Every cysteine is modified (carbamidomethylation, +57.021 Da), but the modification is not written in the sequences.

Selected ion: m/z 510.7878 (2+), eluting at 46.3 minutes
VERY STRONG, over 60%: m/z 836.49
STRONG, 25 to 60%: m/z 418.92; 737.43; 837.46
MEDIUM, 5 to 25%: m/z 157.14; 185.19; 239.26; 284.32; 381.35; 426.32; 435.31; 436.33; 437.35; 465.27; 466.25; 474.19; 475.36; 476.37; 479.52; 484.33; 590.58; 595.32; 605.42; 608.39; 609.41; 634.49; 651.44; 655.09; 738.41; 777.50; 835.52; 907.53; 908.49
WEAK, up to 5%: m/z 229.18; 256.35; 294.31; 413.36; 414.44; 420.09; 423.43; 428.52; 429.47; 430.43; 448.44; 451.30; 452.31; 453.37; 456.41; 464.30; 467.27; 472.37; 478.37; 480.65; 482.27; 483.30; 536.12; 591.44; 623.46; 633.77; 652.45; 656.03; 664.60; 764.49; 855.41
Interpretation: LAVENLSFK - 99%
PTMs: none | Chemical formula: C47H77N11O14 | Theoretical neutral mass: 1019.5651 Da | Precursor mass error: -4.0 ppm | Intensity explained: 55% | Source protein: DUF945 domain-containing protein (PP_1230, Q88NH9) | Residues: 363-371 | Observed mass: 1019.561 Da | Residues whose order the peaks leave open: N5-L6, F8-K9
Matched peaks:
  294.31 y2
  381.35 y3
  608.39 y5
  737.43 y6
  836.49 y7
  418.92 y7²⁺
  907.53 y8
  185.19 b2
  284.32 b3
  413.36 b4
  623.46 b6-NH3
  157.14 a2
  609.41 y5 13C
  738.41 y6 13C
  837.46 y7 13C
  908.49 y8 13C

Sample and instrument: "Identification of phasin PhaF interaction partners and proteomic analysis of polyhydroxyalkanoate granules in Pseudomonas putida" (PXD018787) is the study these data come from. The sample was prepared from Pseudomonas putida KT2440. Proteolytic enzyme: trypsin. Acquired on LTQ Orbitrap Velos with CID. Low-resolution MS/MS; allow 0.5 m/z on fragment masses.